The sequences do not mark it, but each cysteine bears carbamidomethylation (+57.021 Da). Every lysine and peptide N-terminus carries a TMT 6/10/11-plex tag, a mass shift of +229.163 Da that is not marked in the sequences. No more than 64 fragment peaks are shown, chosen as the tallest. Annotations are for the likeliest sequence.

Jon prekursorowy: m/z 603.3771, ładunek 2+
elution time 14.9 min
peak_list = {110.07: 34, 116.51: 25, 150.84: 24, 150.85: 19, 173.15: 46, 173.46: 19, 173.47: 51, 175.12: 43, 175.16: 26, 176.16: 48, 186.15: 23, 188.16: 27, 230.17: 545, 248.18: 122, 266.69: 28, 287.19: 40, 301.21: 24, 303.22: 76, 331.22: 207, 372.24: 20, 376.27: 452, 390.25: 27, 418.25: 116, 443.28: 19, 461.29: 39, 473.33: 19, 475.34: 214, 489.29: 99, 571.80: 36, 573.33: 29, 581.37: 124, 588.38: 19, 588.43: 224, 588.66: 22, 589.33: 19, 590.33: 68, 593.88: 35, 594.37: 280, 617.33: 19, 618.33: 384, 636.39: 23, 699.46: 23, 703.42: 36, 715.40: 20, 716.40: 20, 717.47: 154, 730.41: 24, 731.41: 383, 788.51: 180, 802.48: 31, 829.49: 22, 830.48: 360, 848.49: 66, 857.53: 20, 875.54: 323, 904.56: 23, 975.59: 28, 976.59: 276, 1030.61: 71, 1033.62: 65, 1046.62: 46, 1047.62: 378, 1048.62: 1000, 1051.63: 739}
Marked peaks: whole tag = 230.17; a1 = 303.22; b1 = 331.22; y1 = 376.27; a2 = 390.25; b2 = 418.25; a3 = 461.29; y2 = 475.34; b3 = 489.29; y3 = 588.43; a4 = 590.33; parent-H2O^2 = 594.37; b4 = 618.33; y4-H2O = 699.46; a5 = 703.42; y4 = 717.47; b5 = 731.41; y5 = 788.51; a6 = 802.48; b6 = 830.48; y6-H2O = 857.53; y6 = 875.54
Peptide: TSAELVK - 0.99
PTMs: only the fixed ones | Chemical formula: C48[13C]8H98N10[15N]2O16 | Calculated mass: 1204.7433 Da | Bond coverage: 6 of 6 | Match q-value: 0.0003 | Species: Chaetomium thermophilum

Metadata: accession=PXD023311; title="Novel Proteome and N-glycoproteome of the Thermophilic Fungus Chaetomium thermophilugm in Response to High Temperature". The biological source of the sample is Thermochaetoides thermophila. Experimental condition: strain: CGMCC 3.17990; material: mycelium; medium: CCM medium; time: 3 days growth; temperature: 30, 50 and 55 °C mixed in one TMT set; fraction: 1. Proteins were cut into peptides with trypsin. Instrument: Q Exactive Plus, HCD.